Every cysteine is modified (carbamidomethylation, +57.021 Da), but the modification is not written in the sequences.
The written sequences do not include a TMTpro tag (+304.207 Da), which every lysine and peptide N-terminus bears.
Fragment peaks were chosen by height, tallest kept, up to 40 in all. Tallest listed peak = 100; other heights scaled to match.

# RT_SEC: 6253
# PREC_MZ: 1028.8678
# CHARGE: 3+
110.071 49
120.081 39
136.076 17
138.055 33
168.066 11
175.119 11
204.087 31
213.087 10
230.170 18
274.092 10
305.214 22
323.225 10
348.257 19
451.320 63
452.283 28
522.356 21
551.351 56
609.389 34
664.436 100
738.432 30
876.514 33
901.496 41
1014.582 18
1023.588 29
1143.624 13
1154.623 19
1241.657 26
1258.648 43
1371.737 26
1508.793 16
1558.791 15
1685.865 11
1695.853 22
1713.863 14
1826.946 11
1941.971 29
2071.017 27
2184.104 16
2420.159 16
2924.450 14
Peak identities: y1 +K (451.320) | y2 +A (522.356) | y3 +S (609.389) | y4 +E (738.432) | y5 +Y (901.496) | y6 +L (1014.582) | y7 +E (1143.624) | y8 +D (1258.648) | y9 +I (1371.737) | y10 +H (1508.793) | b1 +F (452.283) | b2 +V (551.351) | b3 +I (664.436) | b5 +PD (876.514) | b6 +F (1023.588) | b7 +M (1154.623) | b8 +S (1241.657) | b12 (1713.863) | b13 +I (1826.946) | b14 +D (1941.971) | b15 +E (2071.017) | b16 +L (2184.104) | b11-H2O (1558.791) | b12-H2O (1695.853) | a12 (1685.865) | PD internal (213.087) | immonium H (110.071) | immonium F (120.081) | immonium Y (136.076) | intact tag (305.214)
Top candidate: FVIPDFMSFTSHIDELYESAK
Est. probability: 99%
PTMs: only the fixed ones
Precursor error: +0.2 ppm
Share of listed intensity explained: 84%
Bond coverage: 17 of 20
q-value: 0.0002
Observed mass: 3083.582 Da
Residues the ladder does not order: P4-D5, F9-S11

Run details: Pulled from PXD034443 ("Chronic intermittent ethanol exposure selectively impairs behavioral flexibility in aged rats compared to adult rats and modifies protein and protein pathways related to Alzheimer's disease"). The biological material was derived from Rattus norvegicus. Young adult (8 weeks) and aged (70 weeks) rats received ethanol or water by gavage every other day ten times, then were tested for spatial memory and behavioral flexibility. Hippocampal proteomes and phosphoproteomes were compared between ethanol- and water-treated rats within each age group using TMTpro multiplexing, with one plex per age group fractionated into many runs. Sample conditions: material: hippocampus; time: young adult (8 weeks old at start); tmt mix: ethanol gavage and water gavage rats; fraction: 13. The proteins were cleaved with trypsin. Instrument of acquisition: Q Exactive HF.